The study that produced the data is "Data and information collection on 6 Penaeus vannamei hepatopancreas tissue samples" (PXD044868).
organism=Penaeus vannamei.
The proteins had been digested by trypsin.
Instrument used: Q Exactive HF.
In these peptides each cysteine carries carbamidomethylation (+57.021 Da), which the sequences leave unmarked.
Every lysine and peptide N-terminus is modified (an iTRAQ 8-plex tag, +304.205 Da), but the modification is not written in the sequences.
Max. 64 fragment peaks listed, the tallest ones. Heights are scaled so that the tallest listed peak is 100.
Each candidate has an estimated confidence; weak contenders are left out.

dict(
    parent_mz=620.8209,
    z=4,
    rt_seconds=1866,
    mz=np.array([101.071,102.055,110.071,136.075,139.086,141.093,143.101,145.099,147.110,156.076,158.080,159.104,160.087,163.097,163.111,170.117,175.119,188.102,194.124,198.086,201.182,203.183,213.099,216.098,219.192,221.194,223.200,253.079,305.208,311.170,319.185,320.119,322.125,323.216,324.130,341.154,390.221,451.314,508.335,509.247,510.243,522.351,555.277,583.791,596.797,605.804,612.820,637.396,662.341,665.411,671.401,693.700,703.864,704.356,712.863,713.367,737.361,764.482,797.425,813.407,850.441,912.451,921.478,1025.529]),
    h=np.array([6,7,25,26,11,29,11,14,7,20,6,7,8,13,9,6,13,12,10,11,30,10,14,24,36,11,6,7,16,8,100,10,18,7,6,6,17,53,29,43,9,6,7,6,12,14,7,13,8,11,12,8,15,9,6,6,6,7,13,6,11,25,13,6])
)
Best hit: REDSGPYTITAENAYGK
Confidence: 0.90
Not ruled out: none
Elemental formula: C94[13C]14H170N28[15N]2O36
Precursor error: -10.4 ppm
Intensity explained: 23%
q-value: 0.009
Source protein: Projectin (C7M84_009914, A0A423T5F8)
Protein positions: 3826-3842
Neutral mass: 2479.254 Da
Residues whose order the peaks leave open: R1-Y7, A11-A14
Identified fragments: 451.314: y1 +K, 508.335: y2 +G, 671.401: y3 +Y, 555.277: b7++, 605.804: b8++ +T, 662.341: b9++ +I, 712.863: b10++ +T, 596.797: b8-H2O++, 703.864: b10-H2O++, 704.356: b10-NH3++, 102.055: imm. E, 136.075: imm. Y, 305.208: intact tag, 713.367: b10++ 13C